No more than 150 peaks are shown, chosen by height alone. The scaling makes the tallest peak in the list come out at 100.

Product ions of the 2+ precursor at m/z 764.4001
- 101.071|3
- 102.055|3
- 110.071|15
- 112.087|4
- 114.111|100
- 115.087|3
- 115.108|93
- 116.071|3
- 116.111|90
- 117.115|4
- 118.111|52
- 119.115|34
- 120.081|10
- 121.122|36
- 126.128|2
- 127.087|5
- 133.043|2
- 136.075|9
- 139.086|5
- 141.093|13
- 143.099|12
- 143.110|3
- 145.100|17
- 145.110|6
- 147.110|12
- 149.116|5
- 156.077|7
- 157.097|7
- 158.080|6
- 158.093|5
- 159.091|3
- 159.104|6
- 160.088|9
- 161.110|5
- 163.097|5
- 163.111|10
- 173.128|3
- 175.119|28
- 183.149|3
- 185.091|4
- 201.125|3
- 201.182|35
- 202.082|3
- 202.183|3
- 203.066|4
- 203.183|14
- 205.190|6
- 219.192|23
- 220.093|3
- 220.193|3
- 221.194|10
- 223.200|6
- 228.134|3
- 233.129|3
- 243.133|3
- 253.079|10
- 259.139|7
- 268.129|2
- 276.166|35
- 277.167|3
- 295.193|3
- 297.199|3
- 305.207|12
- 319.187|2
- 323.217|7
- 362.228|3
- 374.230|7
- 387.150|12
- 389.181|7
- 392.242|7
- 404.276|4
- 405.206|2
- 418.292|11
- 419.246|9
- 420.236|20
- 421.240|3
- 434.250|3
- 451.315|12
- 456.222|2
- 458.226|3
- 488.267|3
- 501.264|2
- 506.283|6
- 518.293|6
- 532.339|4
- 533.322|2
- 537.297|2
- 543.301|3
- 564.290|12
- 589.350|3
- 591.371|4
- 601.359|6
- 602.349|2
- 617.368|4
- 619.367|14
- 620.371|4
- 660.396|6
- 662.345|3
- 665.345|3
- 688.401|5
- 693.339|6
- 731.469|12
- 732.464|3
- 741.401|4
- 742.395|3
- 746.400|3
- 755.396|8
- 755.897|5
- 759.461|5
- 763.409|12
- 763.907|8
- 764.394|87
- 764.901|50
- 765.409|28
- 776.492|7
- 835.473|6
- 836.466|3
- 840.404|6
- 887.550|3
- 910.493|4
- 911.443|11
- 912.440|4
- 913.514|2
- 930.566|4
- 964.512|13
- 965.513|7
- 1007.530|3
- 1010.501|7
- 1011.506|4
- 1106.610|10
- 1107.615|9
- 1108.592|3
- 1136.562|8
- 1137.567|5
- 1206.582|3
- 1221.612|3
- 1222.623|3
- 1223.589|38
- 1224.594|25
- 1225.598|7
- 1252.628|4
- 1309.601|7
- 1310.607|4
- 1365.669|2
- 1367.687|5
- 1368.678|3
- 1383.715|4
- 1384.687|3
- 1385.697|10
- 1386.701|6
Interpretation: (itraq8)-SGDEFAVLETR
Assignment confidence: 0.99
Mods: an iTRAQ 8-plex tag on the N-terminus
Formula: C59[13C]7H106N17[15N]O23
Monoisotopic mass: 1526.7883 Da
Precursor mass error: -1.8 ppm
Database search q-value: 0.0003
Residues the ladder does not order: G2-D3
Peak identities: imm E (102.055), imm R-NH3 (112.087), reporter (114.111), reporter (115.108), reporter (116.111), reporter (117.115), reporter (118.111), reporter (119.115), reporter (121.122), y1-NH3 (158.093), y1 (175.119), y2-NH3 (259.139), y2 (276.166), y2 M+1 (277.167), b1 (392.242), y3 (405.206), y4-NH3 (501.264), y4 (518.293), b3 (564.290), y5 (617.368), a4 (665.345), y6 (688.401), b4 (693.339), parent-H2O^2+ (755.396), parent-H2O^2+ M+1 (755.897), y7 (835.473), b5 (840.404), b6 (911.443), b6 M+1 (912.440), y8 (964.512), y8 M+1 (965.513), b7 (1010.501), b7 M+1 (1011.506), y10 (1136.562), y10 M+1 (1137.567), b9 (1252.628)

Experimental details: The sample originates from Penaeus vannamei. Recorded for this sample: material: hepatopancreas; treatment: white spot syndrome virus infection; time: 12 h post infection. Digestion of the proteins employed trypsin. Spectrometer: Q Exactive HF.